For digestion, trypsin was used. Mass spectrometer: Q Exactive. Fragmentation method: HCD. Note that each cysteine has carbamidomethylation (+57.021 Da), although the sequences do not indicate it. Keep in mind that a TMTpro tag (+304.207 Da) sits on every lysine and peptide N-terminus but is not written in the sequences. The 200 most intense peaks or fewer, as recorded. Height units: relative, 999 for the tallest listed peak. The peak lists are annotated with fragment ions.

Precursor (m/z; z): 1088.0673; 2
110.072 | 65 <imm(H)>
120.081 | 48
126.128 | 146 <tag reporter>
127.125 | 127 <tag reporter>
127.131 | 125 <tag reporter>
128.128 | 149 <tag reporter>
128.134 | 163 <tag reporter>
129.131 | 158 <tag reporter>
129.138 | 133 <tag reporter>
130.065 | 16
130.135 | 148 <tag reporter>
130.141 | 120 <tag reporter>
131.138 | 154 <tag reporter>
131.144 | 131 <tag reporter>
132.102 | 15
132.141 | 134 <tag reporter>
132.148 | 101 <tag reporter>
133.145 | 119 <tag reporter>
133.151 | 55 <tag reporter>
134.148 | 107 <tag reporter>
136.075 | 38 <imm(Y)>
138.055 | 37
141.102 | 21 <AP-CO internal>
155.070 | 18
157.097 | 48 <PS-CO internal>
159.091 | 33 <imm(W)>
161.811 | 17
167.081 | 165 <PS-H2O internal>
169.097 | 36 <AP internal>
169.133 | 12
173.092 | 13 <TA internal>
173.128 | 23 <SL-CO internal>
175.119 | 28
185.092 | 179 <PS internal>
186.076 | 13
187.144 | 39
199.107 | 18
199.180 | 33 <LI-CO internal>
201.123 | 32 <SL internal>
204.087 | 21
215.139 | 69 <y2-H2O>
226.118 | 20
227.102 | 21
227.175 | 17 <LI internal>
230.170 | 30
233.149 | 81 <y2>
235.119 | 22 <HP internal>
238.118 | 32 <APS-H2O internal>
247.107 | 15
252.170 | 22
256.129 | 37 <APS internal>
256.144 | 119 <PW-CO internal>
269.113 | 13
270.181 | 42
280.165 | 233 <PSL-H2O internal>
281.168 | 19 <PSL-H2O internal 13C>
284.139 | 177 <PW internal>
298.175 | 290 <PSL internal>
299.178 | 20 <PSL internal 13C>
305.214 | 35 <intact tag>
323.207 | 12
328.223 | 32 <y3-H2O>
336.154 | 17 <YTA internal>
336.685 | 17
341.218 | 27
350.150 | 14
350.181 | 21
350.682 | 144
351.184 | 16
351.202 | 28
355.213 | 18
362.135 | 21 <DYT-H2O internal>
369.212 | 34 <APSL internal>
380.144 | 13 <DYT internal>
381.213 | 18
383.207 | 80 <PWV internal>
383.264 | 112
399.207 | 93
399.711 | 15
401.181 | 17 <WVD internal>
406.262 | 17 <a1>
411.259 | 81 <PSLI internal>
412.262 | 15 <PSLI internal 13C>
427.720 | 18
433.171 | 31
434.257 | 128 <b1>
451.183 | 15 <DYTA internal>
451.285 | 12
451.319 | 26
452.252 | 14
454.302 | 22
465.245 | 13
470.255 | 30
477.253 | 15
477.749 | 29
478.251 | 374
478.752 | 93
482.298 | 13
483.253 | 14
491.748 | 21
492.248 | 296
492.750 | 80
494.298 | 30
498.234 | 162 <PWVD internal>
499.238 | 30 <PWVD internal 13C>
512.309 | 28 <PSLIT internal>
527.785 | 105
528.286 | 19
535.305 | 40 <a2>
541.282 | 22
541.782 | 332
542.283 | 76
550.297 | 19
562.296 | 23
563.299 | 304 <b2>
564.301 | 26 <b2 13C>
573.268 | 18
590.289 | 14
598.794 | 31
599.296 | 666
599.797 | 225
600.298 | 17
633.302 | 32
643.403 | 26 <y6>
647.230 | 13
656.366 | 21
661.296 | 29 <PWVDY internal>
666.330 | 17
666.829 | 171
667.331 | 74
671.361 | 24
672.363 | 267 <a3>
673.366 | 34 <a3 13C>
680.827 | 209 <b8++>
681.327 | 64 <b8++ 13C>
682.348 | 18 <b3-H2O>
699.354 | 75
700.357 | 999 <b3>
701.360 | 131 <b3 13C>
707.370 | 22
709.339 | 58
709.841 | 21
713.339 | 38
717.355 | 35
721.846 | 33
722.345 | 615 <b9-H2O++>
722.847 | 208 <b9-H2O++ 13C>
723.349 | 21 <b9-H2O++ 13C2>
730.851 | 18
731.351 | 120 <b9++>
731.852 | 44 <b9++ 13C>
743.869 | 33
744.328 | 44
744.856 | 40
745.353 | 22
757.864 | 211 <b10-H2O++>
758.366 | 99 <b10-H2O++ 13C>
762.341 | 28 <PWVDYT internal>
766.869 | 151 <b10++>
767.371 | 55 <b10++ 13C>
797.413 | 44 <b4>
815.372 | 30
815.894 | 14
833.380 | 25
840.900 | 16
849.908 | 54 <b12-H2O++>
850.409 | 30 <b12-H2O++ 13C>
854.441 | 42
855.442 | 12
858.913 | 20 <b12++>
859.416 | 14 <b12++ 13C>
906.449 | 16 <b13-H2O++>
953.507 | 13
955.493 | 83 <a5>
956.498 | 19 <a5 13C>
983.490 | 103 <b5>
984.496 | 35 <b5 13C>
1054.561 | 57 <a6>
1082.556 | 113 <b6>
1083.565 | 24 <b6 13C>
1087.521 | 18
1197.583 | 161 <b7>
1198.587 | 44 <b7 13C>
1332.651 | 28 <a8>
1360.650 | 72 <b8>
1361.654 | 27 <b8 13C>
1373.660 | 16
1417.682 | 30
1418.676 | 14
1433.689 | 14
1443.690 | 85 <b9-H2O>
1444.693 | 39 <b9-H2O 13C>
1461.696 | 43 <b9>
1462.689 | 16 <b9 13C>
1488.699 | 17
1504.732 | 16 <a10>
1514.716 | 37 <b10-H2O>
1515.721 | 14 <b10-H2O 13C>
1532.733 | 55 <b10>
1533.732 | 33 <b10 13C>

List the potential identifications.
EEHPWVDYTAPSLITL [confident, 99%]

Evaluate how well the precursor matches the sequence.
By calculation the m/z is 1088.0683, which means an error of -0.9 ppm.

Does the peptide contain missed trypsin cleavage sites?
No, none.

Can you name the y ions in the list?
y2 and y6.

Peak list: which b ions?
b1, b2, b3, b4, b5, b6, b7, b8, b9, b10 and b12.